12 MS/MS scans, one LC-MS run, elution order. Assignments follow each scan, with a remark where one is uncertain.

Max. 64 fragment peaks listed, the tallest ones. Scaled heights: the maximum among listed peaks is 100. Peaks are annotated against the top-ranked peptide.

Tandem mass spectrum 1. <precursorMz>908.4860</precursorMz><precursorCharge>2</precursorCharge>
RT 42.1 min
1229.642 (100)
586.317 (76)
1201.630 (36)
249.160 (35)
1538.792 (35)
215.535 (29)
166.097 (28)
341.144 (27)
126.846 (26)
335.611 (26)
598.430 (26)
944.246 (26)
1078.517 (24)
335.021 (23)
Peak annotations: b10 at 1229.64, y5 at 586.32, a2 at 249.16, y13 at 1538.79, internal PEN at 341.14
Potential peptides:
1. YIQSEERLPIPENVK isolated at M+1 - 60%

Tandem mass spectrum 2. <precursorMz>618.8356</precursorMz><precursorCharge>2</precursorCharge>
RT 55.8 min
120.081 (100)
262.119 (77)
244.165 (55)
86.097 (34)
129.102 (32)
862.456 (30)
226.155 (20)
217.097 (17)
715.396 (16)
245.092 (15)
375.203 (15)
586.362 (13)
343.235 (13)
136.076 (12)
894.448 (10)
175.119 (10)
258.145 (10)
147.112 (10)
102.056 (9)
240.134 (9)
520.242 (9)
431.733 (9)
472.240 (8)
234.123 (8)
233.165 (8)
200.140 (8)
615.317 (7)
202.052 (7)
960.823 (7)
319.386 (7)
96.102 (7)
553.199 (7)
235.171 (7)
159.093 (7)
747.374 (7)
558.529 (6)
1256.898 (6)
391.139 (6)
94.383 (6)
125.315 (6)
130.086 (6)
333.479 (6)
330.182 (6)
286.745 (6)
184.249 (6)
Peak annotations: F immonium at 120.08, b2 at 262.12, y2 at 244.17, L/I immonium at 86.10, y1-H2O at 129.10, y7 at 862.46, y2-H2O at 226.16, y6 at 715.40, b2-NH3 at 245.09, b3 at 375.20, y5 at 586.36, y3 at 343.24, b7 at 894.45, internal EK at 258.15, y1 at 147.11, E immonium at 102.06, internal EK-H2O at 240.13, internal FEKD at 520.24, y7++ at 431.73, internal EKDV at 472.24, a2 at 234.12, y1-NH3 at 130.09
Potential peptides:
1. FNLFEKDVPK - 99%
Elemental formula: C59H89N13O16; Precursor error: +1.3 ppm; Protein match: Peptidyl-prolyl cis-trans isomerase (ASPBRDRAFT_42598, A0A1L9UMX5); Residues: 28-37; Organism: Aspergillus brasiliensis; Peptide ends: one end was not made by the enzyme; Order taken from the database: F1-N2, K6-D7

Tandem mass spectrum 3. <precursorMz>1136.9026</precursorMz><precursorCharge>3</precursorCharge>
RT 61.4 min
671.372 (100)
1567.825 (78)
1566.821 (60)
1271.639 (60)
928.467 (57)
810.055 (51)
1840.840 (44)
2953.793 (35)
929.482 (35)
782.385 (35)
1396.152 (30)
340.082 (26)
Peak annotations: y6 at 671.37, y14 M+1 at 1567.83, y14 at 1566.82, y11 at 1271.64, y8 at 928.47, b17 at 1840.84, y7-NH3 at 782.39
Potential peptides:
1. TTDFPEAPKEEPVAAQEPVVETIEQPAEQVK isolated at M+2 - 60%

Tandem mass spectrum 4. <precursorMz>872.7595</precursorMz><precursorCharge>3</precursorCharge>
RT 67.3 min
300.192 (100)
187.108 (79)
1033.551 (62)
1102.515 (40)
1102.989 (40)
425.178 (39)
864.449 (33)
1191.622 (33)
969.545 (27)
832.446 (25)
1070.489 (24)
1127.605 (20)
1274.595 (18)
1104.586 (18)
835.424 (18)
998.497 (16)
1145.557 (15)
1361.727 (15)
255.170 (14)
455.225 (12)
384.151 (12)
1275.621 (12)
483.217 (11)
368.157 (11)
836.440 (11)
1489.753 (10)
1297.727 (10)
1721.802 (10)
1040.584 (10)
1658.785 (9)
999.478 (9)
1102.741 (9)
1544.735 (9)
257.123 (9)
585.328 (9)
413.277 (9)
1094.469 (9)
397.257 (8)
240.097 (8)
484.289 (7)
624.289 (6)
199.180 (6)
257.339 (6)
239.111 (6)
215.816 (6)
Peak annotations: b3 at 300.19, b2 at 187.11, y10 at 1274.60, y7 at 835.42, y8 at 998.50, y9 at 1145.56, y5 at 585.33, b4 at 413.28, y3 at 397.26, y4 at 484.29
Potential peptides:
1. SVLLPGDN(+0.98)INSMVEFYSYTSHIK isolated at M+1 - 45%
2. SVLLPGDNIN(+0.98)SMVEFYSYTSHIK isolated at M+1 - 40%
Protein match: Uncharacterized protein (ASPBRDRAFT_201675, A0A1L9U1N3); Residues: 409-431; Organism: Aspergillus brasiliensis

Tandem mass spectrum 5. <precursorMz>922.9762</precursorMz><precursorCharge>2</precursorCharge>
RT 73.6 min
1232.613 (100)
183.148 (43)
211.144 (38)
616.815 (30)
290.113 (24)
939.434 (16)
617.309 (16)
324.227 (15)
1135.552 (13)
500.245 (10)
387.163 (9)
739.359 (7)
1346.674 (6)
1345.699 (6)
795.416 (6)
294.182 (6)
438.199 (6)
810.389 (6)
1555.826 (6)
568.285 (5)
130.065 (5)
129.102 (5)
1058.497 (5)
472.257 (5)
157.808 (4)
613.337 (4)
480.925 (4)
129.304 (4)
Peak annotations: y11 at 1232.61, internal PI-CO at 183.15, internal PI at 211.14, y11++ at 616.82, b2 at 290.11, internal PIL at 324.23, y10 at 1135.55, b4 at 500.25, b3 at 387.16, y12 at 1345.70, y7 at 795.42, y2 at 294.18, internal PPQD at 438.20, y14 at 1555.83, y10++ at 568.29, y1-H2O at 129.10, a4 at 472.26, b5 at 613.34
Potential peptides:
1. SW(+15.99)PILPPQDTSLAEFK - 40%

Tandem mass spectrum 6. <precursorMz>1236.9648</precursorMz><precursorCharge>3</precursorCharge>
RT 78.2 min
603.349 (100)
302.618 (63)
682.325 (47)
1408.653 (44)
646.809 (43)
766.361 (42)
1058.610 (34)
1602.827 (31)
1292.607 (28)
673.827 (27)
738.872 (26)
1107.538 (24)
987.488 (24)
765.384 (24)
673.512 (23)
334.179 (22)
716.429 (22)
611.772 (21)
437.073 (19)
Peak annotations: y5 at 603.35, b12++ at 682.33, b11++ at 646.81, b6 at 766.36, y9 at 1058.61, y14 at 1602.83, b11 at 1292.61, b13++ at 738.87, b9 at 1107.54, b19-H2O++ at 987.49, b14-H2O++ at 765.38, y6 at 716.43
Potential peptides:
1. HHQTYVNNLNAALASQASALDSNDITQLISIQQK isolated at M+2 - 85%
Elemental formula: C158H256N48O55; Protein match: Superoxide dismutase (ASPBRDRAFT_39460, A0A1L9URV2); Residues: 33-66; Organism: Aspergillus brasiliensis; Order taken from the database: H1-V6, N7-L9, N10-A11, A14-L20, D21-I25, T26-L28, S30-K34

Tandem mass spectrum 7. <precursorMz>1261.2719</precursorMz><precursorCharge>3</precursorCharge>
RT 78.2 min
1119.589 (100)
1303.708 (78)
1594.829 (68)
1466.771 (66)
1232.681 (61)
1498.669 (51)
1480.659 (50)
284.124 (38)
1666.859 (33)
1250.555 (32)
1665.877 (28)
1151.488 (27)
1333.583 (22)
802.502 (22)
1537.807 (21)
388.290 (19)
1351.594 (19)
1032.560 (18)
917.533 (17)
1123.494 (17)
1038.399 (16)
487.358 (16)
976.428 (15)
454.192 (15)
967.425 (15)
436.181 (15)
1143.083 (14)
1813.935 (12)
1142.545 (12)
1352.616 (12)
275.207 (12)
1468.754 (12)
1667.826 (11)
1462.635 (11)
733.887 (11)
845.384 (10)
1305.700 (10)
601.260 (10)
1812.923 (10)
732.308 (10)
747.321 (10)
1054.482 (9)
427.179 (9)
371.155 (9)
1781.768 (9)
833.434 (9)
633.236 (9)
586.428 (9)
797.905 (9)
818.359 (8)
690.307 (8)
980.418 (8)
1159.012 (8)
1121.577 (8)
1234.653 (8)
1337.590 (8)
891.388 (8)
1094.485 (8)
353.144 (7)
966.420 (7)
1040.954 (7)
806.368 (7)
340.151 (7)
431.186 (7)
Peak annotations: no ion series assigned
Potential peptides: unknown

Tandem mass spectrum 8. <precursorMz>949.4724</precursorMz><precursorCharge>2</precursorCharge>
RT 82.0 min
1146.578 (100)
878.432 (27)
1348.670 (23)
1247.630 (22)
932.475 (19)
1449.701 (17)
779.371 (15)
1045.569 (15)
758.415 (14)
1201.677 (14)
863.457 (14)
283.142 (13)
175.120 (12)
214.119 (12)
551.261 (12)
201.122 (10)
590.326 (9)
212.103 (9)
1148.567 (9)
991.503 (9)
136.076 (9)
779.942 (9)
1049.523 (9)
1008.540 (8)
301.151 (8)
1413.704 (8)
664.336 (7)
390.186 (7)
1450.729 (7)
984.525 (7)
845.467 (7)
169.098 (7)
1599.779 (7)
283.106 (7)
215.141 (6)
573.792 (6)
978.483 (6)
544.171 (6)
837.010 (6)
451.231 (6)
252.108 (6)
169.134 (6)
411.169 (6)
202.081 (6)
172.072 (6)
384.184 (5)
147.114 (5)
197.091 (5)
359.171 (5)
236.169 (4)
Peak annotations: y10 at 1146.58, y12 at 1348.67, y11 at 1247.63, y13 at 1449.70, y7 at 863.46, b3-H2O at 283.14, y1 at 175.12, b2 at 214.12, y9 at 1049.52, b3 at 301.15, y7-H2O at 845.47, internal PA at 169.10, y10++ at 573.79, y8 at 978.48, y3 at 451.23, internal NS at 202.08, b2-NH3 at 197.09
Potential peptides:
1. VNSFTTTPADVLAEFER isolated at M+1 - 99%
Elemental formula: C84H129N21O29; Protein match: NmrA-like domain-containing protein (ASPBRDRAFT_43635, A0A1L9UKM9); Residues: 221-237; Organism: Aspergillus brasiliensis; Order taken from the database: V1-N2, V11-E14, F15-E16

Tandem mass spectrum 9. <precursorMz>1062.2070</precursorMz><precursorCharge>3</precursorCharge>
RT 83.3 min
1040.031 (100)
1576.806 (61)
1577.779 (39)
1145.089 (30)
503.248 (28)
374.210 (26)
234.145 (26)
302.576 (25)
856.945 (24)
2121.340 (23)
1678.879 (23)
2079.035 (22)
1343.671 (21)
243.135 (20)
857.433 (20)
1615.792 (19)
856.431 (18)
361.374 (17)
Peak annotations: y18++ at 1040.03, y14 at 1576.81, y20++ at 1145.09, internal PLYE at 503.25, y2 at 234.15, y18 at 2079.04, b2 at 243.14
Potential peptides:
1. IEETFFGAPIPLYEPIESGEKDNIFISK isolated at M+1 - 60%

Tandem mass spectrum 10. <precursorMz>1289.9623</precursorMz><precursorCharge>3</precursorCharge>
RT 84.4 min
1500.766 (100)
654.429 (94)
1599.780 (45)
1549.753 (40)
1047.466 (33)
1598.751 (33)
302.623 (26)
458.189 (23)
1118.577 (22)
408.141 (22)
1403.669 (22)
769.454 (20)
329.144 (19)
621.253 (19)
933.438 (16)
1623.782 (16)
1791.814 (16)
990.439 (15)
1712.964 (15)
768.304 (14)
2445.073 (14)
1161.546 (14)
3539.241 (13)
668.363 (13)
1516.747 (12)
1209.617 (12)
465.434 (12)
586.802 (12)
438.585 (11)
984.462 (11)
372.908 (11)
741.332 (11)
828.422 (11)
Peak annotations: y14 at 1500.77, y6 at 654.43, y28++ at 1549.75, b4 at 458.19, y10 at 1118.58, internal DEY at 408.14, y7 at 769.45, b3 at 329.14, b5 at 621.25, b21-H2O at 2445.07
Potential peptides:
1. NVDEYFPQTEQVAFC(+57.02)TSHIVPGIDFSDDPLLVGR isolated at M+2 - 60%

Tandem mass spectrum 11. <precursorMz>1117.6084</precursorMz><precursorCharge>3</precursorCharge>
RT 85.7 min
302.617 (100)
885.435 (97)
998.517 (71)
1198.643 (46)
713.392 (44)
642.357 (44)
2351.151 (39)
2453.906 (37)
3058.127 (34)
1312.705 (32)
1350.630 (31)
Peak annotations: y10 at 885.44, y11 at 998.52, y13 at 1198.64, y8 at 713.39, y7 at 642.36
Potential peptides:
1. EHFLSVQNISEGVVIGSQIITVLGDAPAGQAAK isolated at M+2 - 55%

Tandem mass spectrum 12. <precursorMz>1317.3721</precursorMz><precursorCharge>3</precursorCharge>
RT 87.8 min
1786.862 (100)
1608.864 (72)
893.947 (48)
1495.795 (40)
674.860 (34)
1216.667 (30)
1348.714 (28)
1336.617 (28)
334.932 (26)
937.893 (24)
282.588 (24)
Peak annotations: y18 at 1786.86, b15 at 1608.86, y18++ at 893.95, b14 at 1495.80, b13++ at 674.86, y12 at 1216.67, b13 at 1348.71
Potential peptides:
1. TVVLGAHQDSINLFLPSILAAPGADDDGSGTVTILEALR isolated at M+3 - 60%

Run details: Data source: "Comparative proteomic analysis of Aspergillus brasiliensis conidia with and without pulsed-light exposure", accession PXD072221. The sample originates from Aspergillus brasiliensis CBS 101740. The sample: strain: CBS 101740; material: conidia; treatment: pulsed light; dose: 1.24 J/cm2. Proteolysis: trypsin. Source instrument: Q Exactive HF.